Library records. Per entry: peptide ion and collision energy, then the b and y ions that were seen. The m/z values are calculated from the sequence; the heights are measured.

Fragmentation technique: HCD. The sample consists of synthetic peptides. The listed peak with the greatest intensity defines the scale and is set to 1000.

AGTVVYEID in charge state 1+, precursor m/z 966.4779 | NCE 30
134.045   105 [y1+]
230.114   368 [b3+]
247.129   540 [y2+]
329.182   1000 [b4+]
428.250   447 [b5+]
539.235   105 [y4+]
720.356   184 [b7+]

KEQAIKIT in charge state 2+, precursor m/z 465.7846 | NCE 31
120.066   302 [y1+]
233.150   302 [y2+]
258.145   111 [b2+]
361.245   222 [y3+]
386.203   48 [b3+]
406.255   540 [b7++]
457.241   191 [b4+]
474.329   32 [y4+]
545.366   48 [y5+]
570.325   1000 [b5+]
673.424   79 [y6+]
698.420   794 [b6+]
802.467   159 [y7+]
811.504   95 [b7+]

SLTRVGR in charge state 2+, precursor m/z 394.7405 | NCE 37
175.119   1000 [y1+]
201.123   375 [b2+]
232.140   162 [y2+]
244.159   100 [y4++]
294.682   88 [y5++]
331.209   438 [y3+]
458.272   150 [b4+]
588.358   62 [y5+]
614.362   75 [b6+]